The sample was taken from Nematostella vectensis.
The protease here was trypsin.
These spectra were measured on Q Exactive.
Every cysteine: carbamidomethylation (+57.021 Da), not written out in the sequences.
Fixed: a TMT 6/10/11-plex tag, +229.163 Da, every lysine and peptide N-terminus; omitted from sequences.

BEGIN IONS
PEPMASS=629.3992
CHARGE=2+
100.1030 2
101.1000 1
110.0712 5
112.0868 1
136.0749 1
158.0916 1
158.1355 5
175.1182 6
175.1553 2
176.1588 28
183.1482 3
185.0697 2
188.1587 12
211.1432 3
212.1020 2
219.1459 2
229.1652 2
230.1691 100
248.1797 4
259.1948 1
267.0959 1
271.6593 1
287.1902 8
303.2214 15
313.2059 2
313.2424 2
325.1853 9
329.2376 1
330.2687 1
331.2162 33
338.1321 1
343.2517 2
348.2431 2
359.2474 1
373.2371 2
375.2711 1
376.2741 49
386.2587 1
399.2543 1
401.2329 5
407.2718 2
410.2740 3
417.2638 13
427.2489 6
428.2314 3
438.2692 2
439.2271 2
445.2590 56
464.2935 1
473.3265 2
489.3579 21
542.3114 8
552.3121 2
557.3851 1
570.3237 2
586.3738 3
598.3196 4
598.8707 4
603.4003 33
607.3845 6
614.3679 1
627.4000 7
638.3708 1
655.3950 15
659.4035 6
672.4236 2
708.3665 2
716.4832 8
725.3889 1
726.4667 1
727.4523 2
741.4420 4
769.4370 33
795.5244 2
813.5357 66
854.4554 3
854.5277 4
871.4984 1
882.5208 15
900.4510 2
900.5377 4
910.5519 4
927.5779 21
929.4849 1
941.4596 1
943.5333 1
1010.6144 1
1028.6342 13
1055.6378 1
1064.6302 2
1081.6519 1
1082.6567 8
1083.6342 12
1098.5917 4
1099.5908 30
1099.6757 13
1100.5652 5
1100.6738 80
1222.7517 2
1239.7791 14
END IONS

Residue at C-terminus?
The residue is lysine (K).

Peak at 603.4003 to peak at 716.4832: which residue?
A difference of 113.0829 is observed; it matches leucine or isoleucine (L/I), residue mass 113.0841.

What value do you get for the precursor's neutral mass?
The value is 1256.784 Da, the product of (m/z − 1.00728) and 2.

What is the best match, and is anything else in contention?
TNPLNIK
Match confidence: 0.99

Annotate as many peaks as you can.
tag ion at 230.1691, y5 at 813.5357, b2 at 445.2590, y1 at 376.2741, b1 at 331.2162, b5 at 769.4370, y3 at 603.4003, y6 at 927.5779, y2 at 489.3579, b4 at 655.3950, a1 at 303.2214, b6 at 882.5208, a2 at 417.2638, internal NPL at 325.1853, y4 at 716.4832, b3 at 542.3114, a4 at 627.4000, b2-H2O at 427.2489, a6 at 854.5277, y6-NH3 at 910.5519, a5 at 741.4420, y3-NH3 at 586.3738, internal PL-CO at 183.1482, internal PL at 211.1432, b2-NH3 at 428.2314, y5^2+ at 407.2718, internal NPLN at 439.2271, internal NP at 212.1020, internal PLNI at 438.2692, y1-NH3 at 359.2474, y6^2+ at 464.2935, b4-NH3 at 638.3708

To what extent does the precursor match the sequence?
From the calculated m/z, 629.4002, an error of -1.6 ppm follows.

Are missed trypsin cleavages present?
No.

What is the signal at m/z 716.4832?
m/z: 716.4832 | Ion: y4 | Description: the last 4 residues (LNIK), charge 1+